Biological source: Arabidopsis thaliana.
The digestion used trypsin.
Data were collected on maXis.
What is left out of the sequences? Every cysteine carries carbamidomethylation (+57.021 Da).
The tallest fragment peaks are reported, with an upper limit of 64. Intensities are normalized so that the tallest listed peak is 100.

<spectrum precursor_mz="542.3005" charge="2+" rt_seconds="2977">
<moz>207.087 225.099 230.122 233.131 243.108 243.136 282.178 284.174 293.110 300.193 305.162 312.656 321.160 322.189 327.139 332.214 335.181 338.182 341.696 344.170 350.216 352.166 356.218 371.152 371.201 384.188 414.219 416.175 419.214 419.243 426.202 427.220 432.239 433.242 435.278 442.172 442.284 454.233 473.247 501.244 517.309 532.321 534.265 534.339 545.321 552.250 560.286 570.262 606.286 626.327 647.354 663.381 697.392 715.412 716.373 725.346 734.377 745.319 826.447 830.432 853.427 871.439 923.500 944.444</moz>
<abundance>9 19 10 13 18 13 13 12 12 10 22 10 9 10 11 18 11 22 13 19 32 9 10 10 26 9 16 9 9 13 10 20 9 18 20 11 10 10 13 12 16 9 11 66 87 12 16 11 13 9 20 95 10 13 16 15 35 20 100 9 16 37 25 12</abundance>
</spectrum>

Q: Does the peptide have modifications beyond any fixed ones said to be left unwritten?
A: No, none to report.

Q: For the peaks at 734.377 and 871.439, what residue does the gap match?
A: The gap is 137.062, which matches histidine (H), residue mass 137.059.

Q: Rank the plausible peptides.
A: IVHSLYSHK
Estimated confidence: near certain, 99%

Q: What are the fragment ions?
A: 284.174 [y2], 332.214 [b3-H2O], 338.182 [internal HSL], 350.216 [b3], 371.201 [y3], 419.243 [b4-H2O], 427.220 [y7-H2O²⁺], 501.244 [internal HSLY], 532.321 [b5-H2O], 534.265 [y4], 647.354 [y5], 716.373 [y6-H2O], 734.377 [y6], 853.427 [y7-H2O], 871.439 [y7]

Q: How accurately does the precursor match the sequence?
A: The calculated m/z equals 542.3009; accordingly, the error equals -0.8 ppm.

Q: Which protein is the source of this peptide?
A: Heat shock protein 90-5, chloroplastic (HSP90-5, Q9SIF2), residues 92 to 100; it is shared, with other genes numbering 2.